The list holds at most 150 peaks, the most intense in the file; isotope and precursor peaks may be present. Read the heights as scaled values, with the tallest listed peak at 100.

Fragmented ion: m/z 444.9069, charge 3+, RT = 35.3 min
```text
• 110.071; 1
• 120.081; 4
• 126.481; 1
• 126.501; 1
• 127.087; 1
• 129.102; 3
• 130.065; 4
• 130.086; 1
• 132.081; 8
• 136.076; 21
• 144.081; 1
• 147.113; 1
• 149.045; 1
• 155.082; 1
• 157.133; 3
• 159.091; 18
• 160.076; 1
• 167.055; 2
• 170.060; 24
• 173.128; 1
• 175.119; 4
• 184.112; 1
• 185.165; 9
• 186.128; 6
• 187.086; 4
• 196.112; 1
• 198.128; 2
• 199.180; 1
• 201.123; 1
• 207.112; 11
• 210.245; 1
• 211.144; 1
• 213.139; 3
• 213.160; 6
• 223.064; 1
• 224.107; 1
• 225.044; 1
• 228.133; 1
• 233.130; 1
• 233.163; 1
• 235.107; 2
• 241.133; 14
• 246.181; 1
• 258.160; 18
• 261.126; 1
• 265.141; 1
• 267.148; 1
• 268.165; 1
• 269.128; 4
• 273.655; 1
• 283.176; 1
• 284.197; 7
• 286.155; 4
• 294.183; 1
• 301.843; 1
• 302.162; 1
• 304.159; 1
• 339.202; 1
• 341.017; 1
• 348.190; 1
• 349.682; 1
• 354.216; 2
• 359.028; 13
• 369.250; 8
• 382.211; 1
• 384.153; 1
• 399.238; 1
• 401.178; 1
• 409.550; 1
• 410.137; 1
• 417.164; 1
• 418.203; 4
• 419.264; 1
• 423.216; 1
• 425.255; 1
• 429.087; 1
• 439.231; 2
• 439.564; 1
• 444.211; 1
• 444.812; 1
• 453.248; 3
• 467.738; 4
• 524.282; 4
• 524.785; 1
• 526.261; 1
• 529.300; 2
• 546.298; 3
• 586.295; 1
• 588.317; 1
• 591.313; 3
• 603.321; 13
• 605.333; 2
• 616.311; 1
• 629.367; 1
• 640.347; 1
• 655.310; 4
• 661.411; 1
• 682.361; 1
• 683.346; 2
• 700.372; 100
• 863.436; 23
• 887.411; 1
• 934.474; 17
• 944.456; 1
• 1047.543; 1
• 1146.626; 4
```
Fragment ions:
- y1 +R, 175.119
- y2 +E, 304.159
- y3 +N, 418.203
- y4 +K, 546.298
- y4²⁺, 273.655
- y5 +G, 603.321
- y5²⁺, 302.162
- y6 +P, 700.372
- y7 +Y, 863.436
- y8 +A, 934.474
- y8²⁺, 467.738
- y9²⁺ +I, 524.282
- y10 +V, 1146.626
- b2 +WV, 286.155
- b3 +I, 399.238
- y3-NH3, 401.178
- y4-NH3²⁺, 265.141
- y5-NH3, 586.295
- y6-H2O, 682.361
- y6-NH3, 683.346
- y7-H2O²⁺, 423.216
- a2, 258.160
- p-NH3³⁺, 439.231
- internal-PG-CO, 127.087
- internal-PG, 155.082
- internal-VI-CO, 185.165
- internal-AY-CO, 207.112
- internal-VI, 213.160
- internal-AY, 235.107
- internal-PGK, 283.176
- internal-VIA, 284.197
- internal-IAY, 348.190
- internal-PGKNE, 526.261
- immonium Y, 136.076
- immonium W, 159.091
- p-NH3³⁺ isotope, 439.564
- y9²⁺ isotope, 524.785
Likeliest peptide: WVIAYPGKNER 0.99
Mods: none | Chemical formula: C62H93N17O16 | Calculated monoisotopic mass: 1331.6986 Da | Precursor error: +0.2 ppm | Explained intensity: 66% | Bond coverage: 10 of 10

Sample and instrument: Source species: Sordaria macrospora. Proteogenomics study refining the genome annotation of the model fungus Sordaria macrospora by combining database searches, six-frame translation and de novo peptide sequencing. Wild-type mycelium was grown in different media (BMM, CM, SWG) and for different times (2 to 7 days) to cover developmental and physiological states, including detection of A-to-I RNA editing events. The sample: strain: R19027 (wild type); genotype: wild type; genome: PRJNA391581; material: mycelium; time: 7 days; medium: BMM liquid medium; method: trypsin digestion, pH 8. The protein sample was treated with trypsin for digestion.